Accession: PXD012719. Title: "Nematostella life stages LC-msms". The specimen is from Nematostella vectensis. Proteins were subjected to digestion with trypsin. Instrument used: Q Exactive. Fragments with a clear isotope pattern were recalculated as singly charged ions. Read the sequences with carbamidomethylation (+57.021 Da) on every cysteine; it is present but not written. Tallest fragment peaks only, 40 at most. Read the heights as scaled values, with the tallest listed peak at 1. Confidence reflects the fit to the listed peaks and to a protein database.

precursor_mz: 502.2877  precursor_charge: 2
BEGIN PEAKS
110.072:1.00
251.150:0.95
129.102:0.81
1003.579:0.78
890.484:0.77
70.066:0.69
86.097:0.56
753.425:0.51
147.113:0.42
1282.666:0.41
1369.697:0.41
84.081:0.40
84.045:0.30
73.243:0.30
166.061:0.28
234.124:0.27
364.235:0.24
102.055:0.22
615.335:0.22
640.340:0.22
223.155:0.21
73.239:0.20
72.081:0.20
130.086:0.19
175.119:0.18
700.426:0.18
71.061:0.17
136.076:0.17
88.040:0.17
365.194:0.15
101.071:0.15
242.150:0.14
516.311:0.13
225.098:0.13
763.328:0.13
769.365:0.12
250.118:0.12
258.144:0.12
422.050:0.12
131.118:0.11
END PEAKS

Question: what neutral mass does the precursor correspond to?
Mass (neutral) 1002.561 Da, computed as (m/z − 1.00728) × 2.

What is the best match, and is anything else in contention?
LHLHNIEK
How sure: 99%

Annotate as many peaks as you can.
imm. E-H2O at 84.045; imm. K-NH3 at 84.081; imm. L/I at 86.097; imm. E at 102.055; imm. H at 110.072; y1-H2O at 129.102; y1-NH3 at 130.086; y1 at 147.113; a2 at 223.155; b2 at 251.150; y2-H2O at 258.144; b3 at 364.235; LHN internal at 365.194; b5 at 615.335; y5 at 640.340; y6 at 753.425; y7 at 890.484

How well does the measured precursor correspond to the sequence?
Error in ppm: -0.2 (calculated m/z 502.2878).